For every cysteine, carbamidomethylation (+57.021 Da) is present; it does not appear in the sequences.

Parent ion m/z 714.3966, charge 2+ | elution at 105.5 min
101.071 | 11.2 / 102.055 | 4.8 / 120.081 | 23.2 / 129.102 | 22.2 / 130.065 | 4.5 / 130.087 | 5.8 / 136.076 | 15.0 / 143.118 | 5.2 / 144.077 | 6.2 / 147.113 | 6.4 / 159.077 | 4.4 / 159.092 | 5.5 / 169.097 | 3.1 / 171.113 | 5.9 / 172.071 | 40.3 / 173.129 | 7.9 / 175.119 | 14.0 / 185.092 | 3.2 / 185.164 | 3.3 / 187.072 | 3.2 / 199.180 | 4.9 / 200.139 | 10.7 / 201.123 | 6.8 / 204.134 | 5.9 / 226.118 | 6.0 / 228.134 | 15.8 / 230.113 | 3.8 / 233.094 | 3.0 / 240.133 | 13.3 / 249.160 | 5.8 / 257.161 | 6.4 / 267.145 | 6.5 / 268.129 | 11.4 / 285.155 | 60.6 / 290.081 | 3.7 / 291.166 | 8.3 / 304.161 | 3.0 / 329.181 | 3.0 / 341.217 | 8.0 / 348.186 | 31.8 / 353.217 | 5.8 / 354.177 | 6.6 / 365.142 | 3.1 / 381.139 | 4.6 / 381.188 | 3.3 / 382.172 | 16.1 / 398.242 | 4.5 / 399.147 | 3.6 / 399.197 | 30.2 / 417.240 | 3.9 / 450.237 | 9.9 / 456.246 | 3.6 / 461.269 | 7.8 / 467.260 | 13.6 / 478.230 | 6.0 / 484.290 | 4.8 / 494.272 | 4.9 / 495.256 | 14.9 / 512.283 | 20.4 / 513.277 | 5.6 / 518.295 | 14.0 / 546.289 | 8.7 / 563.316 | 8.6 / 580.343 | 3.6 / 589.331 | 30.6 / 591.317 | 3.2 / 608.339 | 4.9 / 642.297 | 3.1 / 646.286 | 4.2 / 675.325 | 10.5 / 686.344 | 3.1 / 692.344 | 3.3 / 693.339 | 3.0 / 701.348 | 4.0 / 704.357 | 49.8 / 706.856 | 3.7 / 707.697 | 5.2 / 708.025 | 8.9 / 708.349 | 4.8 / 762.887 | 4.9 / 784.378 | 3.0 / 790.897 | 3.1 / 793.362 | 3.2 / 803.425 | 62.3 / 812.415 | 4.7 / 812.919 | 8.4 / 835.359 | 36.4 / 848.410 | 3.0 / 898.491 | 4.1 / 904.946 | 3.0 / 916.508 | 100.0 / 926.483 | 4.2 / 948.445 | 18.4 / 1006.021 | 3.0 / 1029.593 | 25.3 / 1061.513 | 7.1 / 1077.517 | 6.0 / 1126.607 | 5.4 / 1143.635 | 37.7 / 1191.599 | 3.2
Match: NGLNILVDAGIGSGK, probability 99%
Modifications: none | Chemical formula: C61H106N18O21 | Theoretical neutral mass: 1426.7780 Da | Error: +0.5 ppm | Backbone bonds with an ion: 13 of 14 | Source protein: Metal-dependent hydrolase (BATR1942_12750, A0ABN3ZE40) | Position in protein: 59-73 | Protein's organism: Bacillus atrophaeus | Residues whose order the peaks leave open: N1-G2
Identified fragments:
- 129.102: y1-H2O
- 130.087: y1-NH3
- 143.118: internal GL-CO
- 144.077: a2
- 147.113: y1
- 159.077: internal DA-CO
- 171.113: internal GL
- 172.071: b2
- 187.072: internal DA
- 200.139: internal LN-CO
- 204.134: y2
- 228.134: internal LN
- 257.161: a3
- 267.145: b3-H2O
- 268.129: b3-NH3
- 285.155: b3
- 291.166: y3
- 341.217: internal LNI
- 348.186: y4
- 381.188: b4-H2O
- 382.172: b4-NH3
- 398.242: internal GLNI
- 399.197: b4
- 461.269: y5
- 484.290: a5
- 494.272: b5-H2O
- 495.256: b5-NH3
- 512.283: b5
- 518.295: y6
- 563.316: y12-H2O++
- 589.331: y7
- 608.339: b6-NH3
- 686.344: y8-H2O
- 704.357: y8
- 803.425: y9
- 898.491: y10-H2O
- 916.508: y10
- 1029.593: y11
- 1126.607: y12-NH3
- 1143.635: y12

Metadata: The sample originates from Bacillus atrophaeus ATCC 9372. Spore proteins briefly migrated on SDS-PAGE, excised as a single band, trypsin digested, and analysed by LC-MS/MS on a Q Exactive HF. Sample details: strain: ATCC 9372; material: spores; extract: SDS-PAGE single band, trypsin digest. Enzyme: trypsin. Acquisition was done on Q Exactive HF.